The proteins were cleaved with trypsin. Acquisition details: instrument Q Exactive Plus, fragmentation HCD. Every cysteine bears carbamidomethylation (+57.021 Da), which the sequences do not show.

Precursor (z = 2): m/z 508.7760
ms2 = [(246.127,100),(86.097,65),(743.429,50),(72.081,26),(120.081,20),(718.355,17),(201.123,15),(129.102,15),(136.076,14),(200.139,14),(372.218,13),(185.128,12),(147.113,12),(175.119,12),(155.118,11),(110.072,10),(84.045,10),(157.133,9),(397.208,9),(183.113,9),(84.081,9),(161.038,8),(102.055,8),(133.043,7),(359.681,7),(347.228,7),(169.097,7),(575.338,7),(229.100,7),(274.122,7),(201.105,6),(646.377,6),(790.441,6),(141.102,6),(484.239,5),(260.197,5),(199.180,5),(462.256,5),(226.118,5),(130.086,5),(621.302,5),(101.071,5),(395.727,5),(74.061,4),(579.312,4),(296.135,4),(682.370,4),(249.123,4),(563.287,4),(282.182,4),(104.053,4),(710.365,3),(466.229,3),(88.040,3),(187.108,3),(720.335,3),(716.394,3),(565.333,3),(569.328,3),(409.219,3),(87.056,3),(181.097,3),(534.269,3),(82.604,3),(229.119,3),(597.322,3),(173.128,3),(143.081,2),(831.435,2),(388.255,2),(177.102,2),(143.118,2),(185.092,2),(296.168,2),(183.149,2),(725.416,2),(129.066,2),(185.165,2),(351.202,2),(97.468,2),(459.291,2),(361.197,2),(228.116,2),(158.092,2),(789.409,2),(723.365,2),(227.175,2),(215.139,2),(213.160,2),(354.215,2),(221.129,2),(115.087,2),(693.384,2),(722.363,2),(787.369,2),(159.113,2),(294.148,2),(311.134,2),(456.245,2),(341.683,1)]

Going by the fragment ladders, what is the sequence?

Neutral precursor mass: 1015.537 Da, from m/z 508.7760 at charge 2+.

y series read C-terminus first; origin at water plus a proton (19.018):
y1 147.113: +128.095 = K
y2 260.197: +113.084 = L/I
y3 347.228: +87.031 = S
y4 462.256: +115.028 = D
y5 575.338: +113.082 = L/I
y6 646.377: +71.039 = A
y7 743.429: +97.052 = P
Spacing between the final y ion and MH+: 273.12 = a gap that fits C(+57.02) + L/I, or S + W (order open)

Combined: [273.12 Da]PALDSLK. These steps give only the mass of each gap. L stands for leucine or isoleucine, which have the same mass.

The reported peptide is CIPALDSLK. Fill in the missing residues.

273.12 Da is C[+57.0215]I, whose residues add up to 273.115.
Whole peptide: calculated 1015.537 Da, measured 1015.537.

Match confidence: secure, 99%
Fragment annotation: 246.127: a2, 86.097: immonium L/I, 743.429: y7, 129.102: y1-H2O, 372.218: y7(2+), 147.113: y1, 397.208: PALD internal, 84.081: immonium K-NH3, 133.043: a1, 347.228: y3, 575.338: y5, 274.122: b2, 646.377: y6, 484.239: PALDS internal, 260.197: y2, 462.256: y4, 130.086: y1-NH3, 282.182: IPA internal, 88.040: immonium D, 597.322: PALDSL internal, 725.416: y7-H2O